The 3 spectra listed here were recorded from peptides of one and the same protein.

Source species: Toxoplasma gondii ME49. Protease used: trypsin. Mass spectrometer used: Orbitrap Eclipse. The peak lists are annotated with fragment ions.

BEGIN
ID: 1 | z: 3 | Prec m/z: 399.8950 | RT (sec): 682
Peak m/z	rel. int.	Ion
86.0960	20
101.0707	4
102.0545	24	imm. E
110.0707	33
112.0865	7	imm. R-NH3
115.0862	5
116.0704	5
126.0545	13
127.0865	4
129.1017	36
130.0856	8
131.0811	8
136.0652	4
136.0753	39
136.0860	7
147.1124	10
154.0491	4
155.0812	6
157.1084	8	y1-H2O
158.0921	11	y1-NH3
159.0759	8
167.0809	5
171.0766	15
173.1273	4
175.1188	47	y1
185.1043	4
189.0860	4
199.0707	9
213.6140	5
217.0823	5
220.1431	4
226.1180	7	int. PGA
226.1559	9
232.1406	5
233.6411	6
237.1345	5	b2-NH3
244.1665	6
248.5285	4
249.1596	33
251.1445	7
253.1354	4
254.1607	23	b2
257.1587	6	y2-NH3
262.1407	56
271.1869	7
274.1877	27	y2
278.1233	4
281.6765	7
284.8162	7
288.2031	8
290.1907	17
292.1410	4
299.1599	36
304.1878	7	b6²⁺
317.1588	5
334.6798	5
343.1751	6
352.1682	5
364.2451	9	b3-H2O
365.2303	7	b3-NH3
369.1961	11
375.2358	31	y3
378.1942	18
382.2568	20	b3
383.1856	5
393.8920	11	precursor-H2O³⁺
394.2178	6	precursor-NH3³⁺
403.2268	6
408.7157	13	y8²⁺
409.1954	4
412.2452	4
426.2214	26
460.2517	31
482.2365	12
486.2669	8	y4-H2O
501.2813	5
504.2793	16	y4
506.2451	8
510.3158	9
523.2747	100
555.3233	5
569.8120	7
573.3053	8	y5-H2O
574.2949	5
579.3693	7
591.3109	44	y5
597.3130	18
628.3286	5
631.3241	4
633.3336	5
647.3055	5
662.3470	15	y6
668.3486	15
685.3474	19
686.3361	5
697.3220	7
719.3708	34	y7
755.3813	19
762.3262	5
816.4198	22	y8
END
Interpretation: RPKPGASETVR
Conf.: 0.99

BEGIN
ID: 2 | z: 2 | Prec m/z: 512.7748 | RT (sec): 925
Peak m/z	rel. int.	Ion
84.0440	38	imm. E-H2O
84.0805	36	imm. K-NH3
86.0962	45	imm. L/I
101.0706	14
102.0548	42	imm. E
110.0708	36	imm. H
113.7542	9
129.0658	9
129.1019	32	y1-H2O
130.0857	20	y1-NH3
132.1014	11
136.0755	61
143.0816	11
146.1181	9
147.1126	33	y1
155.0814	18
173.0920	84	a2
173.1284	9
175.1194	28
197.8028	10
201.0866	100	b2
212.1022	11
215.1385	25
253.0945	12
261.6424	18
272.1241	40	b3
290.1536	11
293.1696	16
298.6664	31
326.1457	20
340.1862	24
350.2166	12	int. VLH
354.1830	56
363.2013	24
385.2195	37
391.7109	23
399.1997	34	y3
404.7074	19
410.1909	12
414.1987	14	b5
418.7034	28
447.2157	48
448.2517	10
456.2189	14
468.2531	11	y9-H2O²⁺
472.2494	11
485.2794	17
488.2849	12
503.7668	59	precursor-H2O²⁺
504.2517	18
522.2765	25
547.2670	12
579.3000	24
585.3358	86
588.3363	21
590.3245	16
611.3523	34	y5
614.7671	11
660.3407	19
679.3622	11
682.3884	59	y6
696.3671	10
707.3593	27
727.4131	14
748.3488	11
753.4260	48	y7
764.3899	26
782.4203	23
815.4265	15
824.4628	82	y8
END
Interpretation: AEAAAVLHDK
Conf.: 0.99

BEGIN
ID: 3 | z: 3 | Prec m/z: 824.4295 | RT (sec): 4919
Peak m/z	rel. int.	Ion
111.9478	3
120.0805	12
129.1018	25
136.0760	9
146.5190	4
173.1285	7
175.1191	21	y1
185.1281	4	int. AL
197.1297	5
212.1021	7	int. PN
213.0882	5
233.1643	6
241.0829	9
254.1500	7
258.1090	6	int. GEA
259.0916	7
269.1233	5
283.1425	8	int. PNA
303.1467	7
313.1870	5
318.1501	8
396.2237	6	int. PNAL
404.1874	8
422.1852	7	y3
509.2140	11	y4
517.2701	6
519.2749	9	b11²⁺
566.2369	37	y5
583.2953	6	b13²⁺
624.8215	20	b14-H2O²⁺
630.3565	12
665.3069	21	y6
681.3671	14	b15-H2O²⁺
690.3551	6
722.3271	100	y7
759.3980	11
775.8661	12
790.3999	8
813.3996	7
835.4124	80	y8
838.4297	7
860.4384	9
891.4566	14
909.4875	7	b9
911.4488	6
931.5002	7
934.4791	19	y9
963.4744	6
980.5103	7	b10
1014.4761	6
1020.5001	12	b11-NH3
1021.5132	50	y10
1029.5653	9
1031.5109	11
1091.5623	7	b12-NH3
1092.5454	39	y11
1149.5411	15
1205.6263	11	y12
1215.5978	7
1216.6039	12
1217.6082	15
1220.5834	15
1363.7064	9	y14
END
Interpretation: QAKPNALGEAGAGTLASVLGVGSSC[+57.0215]R
Conf.: 0.99

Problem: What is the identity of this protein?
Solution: Ras family protein (TGME49_249170, A0A125YIX5).

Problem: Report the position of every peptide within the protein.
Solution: RPKPGASETVR (310-320), AEAAAVLHDK (408-417), QAKPNALGEAGAGTLASVLGVGSSCR (445-470).

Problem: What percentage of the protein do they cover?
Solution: In residues: 47 of 771, or 6%.